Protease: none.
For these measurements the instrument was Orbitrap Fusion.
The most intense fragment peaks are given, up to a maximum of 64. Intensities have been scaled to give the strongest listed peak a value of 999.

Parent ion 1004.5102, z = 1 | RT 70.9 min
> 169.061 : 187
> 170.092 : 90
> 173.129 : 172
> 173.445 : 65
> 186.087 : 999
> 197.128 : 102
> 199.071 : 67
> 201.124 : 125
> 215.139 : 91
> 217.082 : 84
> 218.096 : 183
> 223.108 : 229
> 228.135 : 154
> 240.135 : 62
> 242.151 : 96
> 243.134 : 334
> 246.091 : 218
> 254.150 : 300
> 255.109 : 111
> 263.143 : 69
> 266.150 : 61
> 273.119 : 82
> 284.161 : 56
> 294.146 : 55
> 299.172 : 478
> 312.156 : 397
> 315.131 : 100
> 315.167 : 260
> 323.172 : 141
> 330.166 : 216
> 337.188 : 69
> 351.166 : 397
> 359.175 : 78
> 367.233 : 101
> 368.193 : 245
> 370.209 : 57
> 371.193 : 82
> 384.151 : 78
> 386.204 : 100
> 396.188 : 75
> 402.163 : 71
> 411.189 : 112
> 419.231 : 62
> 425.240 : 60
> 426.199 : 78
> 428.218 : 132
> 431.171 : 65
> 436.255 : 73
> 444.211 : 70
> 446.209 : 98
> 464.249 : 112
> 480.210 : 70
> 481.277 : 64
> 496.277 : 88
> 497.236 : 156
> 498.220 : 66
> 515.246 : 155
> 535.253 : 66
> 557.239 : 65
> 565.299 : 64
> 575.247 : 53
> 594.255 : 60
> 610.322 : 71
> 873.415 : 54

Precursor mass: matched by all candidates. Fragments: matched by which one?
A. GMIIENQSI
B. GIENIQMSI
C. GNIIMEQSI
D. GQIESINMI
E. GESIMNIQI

Choice D, GQIESINMI.

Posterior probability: 0.98
Marked peaks: b2 186.087, y2 263.143, b3 299.172, internal IES-H2O 312.156, internal SIN 315.167, internal IES 330.166, y3-H2O 359.175, internal QIE 371.193, b4-NH3 411.189, b4 428.218, internal ESIN 444.211, internal SINM 446.209, b5-H2O 497.236, b5-NH3 498.220, b5 515.246, b6-H2O 610.322, b8 873.415